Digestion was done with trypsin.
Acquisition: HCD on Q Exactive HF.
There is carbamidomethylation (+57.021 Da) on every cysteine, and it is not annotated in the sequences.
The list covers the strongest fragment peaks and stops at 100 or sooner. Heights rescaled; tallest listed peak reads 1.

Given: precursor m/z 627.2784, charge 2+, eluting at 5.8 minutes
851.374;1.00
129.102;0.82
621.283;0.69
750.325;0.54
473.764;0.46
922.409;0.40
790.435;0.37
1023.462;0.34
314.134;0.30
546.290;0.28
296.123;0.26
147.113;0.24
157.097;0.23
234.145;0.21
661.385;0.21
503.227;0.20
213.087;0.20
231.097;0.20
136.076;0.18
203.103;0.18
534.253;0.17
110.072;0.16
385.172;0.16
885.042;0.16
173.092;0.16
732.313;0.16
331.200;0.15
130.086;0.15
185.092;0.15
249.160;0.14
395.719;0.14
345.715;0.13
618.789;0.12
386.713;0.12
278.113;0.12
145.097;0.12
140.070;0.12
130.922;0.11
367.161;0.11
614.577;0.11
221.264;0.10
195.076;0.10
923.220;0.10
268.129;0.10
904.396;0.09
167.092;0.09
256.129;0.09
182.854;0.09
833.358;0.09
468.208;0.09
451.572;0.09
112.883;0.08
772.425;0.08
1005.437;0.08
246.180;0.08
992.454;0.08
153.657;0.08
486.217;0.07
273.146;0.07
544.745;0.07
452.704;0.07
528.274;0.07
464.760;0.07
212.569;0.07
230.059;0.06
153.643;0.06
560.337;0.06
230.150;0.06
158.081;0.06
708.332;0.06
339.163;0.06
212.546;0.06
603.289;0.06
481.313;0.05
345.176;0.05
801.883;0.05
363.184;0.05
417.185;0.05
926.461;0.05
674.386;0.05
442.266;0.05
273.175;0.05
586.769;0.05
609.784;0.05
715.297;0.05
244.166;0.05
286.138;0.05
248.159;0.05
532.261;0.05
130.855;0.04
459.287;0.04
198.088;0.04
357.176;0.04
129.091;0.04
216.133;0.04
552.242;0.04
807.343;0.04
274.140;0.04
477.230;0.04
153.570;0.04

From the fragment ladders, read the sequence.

Precursor record: m/z 627.2784 | charge 2+ | neutral mass 1252.542 Da.

y series, C-terminal residue first, counted from water plus a proton (19.018):
y1 147.113: +128.095 = K
y2 234.145: +87.032 = S
y3 363.184: +129.039 = E
y4 477.230: +114.046 = N
y5 534.253: +57.023 = G
y6 621.283: +87.030 = S
y7 750.325: +129.042 = E
y8 851.374: +101.049 = T
y9 922.409: +71.035 = A
y10 1023.462: +101.053 = T
The whole peptide (MH+) lies 230.09 above the last y ion, matching maybe E + T; order not shown

From these steps alone: <230.09>TATESGNESK.

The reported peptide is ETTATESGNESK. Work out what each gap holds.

230.09: ET, 230.090 by calculation
The peptide's calculated mass is 1252.542 Da.

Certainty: almost certain
Annotation: 147.113 is y1; 234.145 is y2; 363.184 is y3; 477.230 is y4; 534.253 is y5; 621.283 is y6; 750.325 is y7; 851.374 is y8; 922.409 is y9; 1023.462 is y10; 231.097 is b2; 129.102 is y1-H2O; 130.086 is y1-NH3; 216.133 is y2-H2O; 345.176 is y3-H2O; 732.313 is y7-H2O; 833.358 is y8-H2O; 417.185 is y8-H2O^2; 904.396 is y9-H2O; 452.704 is y9-H2O^2; 1005.437 is y10-H2O; 503.227 is y10-H2O^2; 213.087 is b2-H2O; 314.134 is b3-H2O; 385.172 is b4-H2O; 486.217 is b5-H2O; 203.103 is a2; 145.097 is TA-CO internal; 173.092 is TA internal; 256.129 is TTA-H2O internal; 274.140 is TTA internal